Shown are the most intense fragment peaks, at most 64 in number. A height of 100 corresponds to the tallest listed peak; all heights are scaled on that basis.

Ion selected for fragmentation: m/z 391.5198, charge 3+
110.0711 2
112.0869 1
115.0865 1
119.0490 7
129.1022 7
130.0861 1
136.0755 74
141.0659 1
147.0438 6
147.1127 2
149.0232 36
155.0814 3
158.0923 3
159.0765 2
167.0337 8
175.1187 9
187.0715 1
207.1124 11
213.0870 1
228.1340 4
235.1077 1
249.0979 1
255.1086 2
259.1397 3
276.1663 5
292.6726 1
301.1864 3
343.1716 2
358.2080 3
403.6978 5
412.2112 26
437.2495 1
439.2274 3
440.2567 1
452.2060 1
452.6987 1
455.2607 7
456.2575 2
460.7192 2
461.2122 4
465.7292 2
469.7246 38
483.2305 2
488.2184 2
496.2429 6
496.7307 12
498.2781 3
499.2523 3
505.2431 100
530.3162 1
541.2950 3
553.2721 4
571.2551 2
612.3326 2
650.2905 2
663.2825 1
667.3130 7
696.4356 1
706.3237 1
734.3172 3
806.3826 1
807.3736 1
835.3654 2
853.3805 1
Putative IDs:
  YADRNGGYTR: 99%
PTMs: none
Chemical formula: C49H73N17O17
Precursor mass error: +0.5 ppm
Matched intensity: 70%
Cleavages seen: 8 of 9
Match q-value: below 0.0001
Organism: [Clostridium] asparagiforme
Order taken from the database: none
Interpreted peaks:
112.0869: imm(R-NH3)
136.0755: imm(Y)
158.0923: y(1)-NH3
159.0765: int AD-CO
175.1187: y(1)
187.0715: int AD
207.1124: a(2)
235.1077: b(2)
259.1397: y(2)-NH3
276.1663: y(2)
343.1716: int ADR
403.6978: y(7)-NH3++
412.2112: y(7)++
439.2274: y(3)
460.7192: y(8)-H2O++
461.2122: y(8)-NH3++
469.7246: y(8)++
496.7307: y(9)-NH3++
505.2431: y(9)++
553.2721: y(5)
650.2905: y(6)-NH3
667.3130: y(6)
706.3237: a(7)
734.3172: b(7)
806.3826: y(7)-NH3

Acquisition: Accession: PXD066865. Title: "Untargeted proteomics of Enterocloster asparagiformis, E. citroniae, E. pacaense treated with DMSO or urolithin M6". The sample: material: cell lysate; treatment: vehicle (DMSO); time: 4 h. The enzyme used for digestion was trypsin. Data were collected on Orbitrap Fusion.